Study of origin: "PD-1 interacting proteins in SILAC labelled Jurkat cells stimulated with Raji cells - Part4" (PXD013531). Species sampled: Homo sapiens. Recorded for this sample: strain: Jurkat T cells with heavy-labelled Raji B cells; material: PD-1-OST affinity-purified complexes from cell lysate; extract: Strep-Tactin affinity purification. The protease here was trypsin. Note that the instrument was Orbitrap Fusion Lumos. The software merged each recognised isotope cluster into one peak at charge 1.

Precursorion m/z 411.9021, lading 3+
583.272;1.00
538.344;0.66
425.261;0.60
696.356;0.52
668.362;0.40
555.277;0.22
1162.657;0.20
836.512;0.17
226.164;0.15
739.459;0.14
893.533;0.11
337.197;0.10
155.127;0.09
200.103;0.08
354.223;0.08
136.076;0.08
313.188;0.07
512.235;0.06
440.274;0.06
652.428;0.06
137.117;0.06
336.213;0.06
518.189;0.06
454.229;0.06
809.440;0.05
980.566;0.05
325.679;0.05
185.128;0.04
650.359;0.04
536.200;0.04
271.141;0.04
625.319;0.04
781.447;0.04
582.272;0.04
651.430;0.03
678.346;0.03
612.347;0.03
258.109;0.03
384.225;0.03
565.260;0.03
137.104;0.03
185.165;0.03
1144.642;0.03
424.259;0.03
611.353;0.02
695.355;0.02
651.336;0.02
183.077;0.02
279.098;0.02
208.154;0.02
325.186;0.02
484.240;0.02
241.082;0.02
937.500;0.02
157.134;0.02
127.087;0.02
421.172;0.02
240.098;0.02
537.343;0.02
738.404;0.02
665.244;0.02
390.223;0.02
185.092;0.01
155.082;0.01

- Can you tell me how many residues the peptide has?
  11 residues in total.

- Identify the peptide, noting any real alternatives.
  ASR(+10.01)EEILAQAK(+8.01), near certain

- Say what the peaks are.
  155.127 (y1), 226.164 (y2), 354.223 (y3), 425.261 (y4), 538.344 (y5), 651.430 (y6), 1162.657 (y10), 325.186 (b3), 454.229 (b4), 583.272 (b5), 696.356 (b6), 809.440 (b7), 137.117 (y1-H2O), 208.154 (y2-H2O), 336.213 (y3-H2O), 337.197 (y3-NH3), 1144.642 (y10-H2O), 565.260 (b5-H2O), 678.346 (b6-H2O), 555.277 (a5), 668.362 (a6), 781.447 (a7), 157.134 (internal-LA-CO), 185.128 (internal-LA), 200.103 (internal-AQ), 271.141 (internal-AQA), 313.188 (internal-LAQ), 384.225 (internal-LAQA), 512.235 (internal-SR(+10.01)EE)

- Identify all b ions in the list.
  b3, b4, b5, b6 and b7.

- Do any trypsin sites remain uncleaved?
  It has none.

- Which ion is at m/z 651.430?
  m/z 651.430 is due to y6, that is, the last 6 residues (ILAQAK), charge 1+.